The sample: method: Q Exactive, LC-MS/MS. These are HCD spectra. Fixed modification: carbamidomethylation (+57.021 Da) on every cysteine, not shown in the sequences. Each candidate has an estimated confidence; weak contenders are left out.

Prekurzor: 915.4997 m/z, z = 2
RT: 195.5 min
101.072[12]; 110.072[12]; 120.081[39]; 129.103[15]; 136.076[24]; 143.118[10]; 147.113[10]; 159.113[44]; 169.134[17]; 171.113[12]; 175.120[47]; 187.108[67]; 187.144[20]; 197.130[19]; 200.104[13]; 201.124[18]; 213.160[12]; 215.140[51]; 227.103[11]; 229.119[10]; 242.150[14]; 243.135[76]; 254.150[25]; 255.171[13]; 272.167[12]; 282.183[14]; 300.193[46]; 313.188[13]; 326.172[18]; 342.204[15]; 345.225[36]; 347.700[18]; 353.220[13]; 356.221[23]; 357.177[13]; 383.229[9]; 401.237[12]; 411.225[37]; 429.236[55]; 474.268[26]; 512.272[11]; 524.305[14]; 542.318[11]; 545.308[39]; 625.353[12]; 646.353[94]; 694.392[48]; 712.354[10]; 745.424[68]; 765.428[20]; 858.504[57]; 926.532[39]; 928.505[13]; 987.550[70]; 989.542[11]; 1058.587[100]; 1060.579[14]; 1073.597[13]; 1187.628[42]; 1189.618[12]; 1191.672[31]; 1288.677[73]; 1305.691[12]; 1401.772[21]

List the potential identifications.
SVLELTEAELVTAEAVR [99%]

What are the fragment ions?
1058.587 y10 | 646.353 y6 | 243.135 int. LE | 1288.677 y12 | 987.550 y9 | 745.424 y7 | 187.108 b2 | 858.504 y8 | 429.236 b4 | 215.140 int. LT | 175.120 y1 | 300.193 b3 | 159.113 a2 | 1187.628 y11 | 545.308 y5 | 411.225 b4-H2O | 345.225 y3 | 474.268 y4 | 356.221 int. LEL | 1401.772 y13 | 187.144 int. LT-CO | 197.130 int. LT-H2O | 201.124 int. VT | 342.204 int. VLE | 282.183 b3-H2O | 524.305 b5-H2O | 401.237 a4 | 213.160 int. VL | 625.353 b6-H2O | 171.113 int. AV | 542.318 b5 | 143.118 int. AV-CO

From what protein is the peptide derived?
Cytosolic 10-formyltetrahydrofolate dehydrogenase (ALDH1L1, O75891), residues 312 to 328.

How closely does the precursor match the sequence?
The theoretical m/z is 915.4964, which gives an error of +3.6 ppm.

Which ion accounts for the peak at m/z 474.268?
The ion y4 gives the peak at m/z 474.268; it corresponds to the last 4 residues (EAVR), charge 1+.